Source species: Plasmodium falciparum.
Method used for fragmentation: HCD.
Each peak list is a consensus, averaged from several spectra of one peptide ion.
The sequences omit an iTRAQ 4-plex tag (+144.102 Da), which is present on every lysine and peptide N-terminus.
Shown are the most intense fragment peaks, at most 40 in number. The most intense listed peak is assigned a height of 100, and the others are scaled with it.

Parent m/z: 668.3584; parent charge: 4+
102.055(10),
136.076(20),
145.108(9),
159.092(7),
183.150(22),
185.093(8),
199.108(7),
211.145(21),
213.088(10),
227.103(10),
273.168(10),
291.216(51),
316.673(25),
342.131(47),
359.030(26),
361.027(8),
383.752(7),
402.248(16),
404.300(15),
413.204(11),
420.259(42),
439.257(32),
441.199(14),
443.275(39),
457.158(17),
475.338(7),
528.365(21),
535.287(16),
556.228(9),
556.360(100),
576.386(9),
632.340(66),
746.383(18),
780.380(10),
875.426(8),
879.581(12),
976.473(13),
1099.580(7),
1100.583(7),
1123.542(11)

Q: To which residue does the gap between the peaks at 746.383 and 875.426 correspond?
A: gap=129.043; residue=glutamate (E); residue mass=129.043

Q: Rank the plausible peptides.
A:
- QLGIIPLLDPEDVFTENPDEK, probability 99%

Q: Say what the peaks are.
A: 291.216: y1, 420.259: y2, 535.287: y3, 632.340: y4, 316.673: y4++, 746.383: y5, 875.426: y6, 976.473: y7, 1123.542: y8, 273.168: b1, 443.275: b3, 556.360: b4, 879.581: b7, 402.248: y2-H2O, 528.365: a4, 183.150: internal IP-CO, 185.093: internal DP-CO, 199.108: internal PE-CO, 211.145: internal IP, 213.088: internal DP, 227.103: internal PE, 342.131: internal DPE, 439.257: internal PLLD, 441.199: internal PEDV, 457.158: internal DPED, 102.055: immonium E, 145.108: cleaved tag

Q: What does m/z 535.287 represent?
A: m/z 535.287 is identified as y3, representing the last 3 residues (DEK), charge 1+.